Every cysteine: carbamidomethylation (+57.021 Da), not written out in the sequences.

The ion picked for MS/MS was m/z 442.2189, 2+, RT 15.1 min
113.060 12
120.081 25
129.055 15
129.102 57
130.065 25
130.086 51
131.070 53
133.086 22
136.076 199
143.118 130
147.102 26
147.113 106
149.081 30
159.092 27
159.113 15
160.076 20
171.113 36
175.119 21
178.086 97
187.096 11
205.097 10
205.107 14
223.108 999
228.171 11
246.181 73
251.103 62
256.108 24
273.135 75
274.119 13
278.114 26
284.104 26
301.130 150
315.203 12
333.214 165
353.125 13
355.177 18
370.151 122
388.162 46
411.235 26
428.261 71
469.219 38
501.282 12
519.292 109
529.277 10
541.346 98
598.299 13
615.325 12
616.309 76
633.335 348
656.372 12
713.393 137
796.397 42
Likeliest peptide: SYNWSVK
Assignment confidence: 99%
Monoisotopic mass: 882.4236 Da | Intensity explained: 73% | Backbone bonds with an ion: 6 of 6 | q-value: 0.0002 | Measured neutral mass: 882.423 Da | Residues whose order the peaks leave open: none
Fragment assignments: 129.102 (y1-H2O) | 130.086 (y1-NH3) | 136.076 (Imm-Y) | 147.113 (y1) | 159.092 (Imm-W) | 223.108 (a2) | 228.171 (y2-H2O) | 246.181 (y2) | 251.103 (b2) | 256.108 (internal WS-H2O) | 273.135 (internal NW-CO) | 274.119 (internal WS) | 278.114 (internal YN) | 301.130 (internal NW) | 315.203 (y3-H2O) | 333.214 (y3) | 370.151 (internal NWS-H2O) | 388.162 (internal NWS) | 501.282 (y4-H2O) | 519.292 (y4) | 615.325 (y5-H2O) | 616.309 (y5-NH3) | 633.335 (y5) | 796.397 (y6)

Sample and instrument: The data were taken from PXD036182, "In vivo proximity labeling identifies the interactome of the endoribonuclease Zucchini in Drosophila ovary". This one is from Drosophila melanogaster. Conditions of this sample: material: ovary; extract: streptavidin-enriched biotinylated peptides. The digest was prepared with trypsin. Spectra from Orbitrap Eclipse, fragmentation method HCD.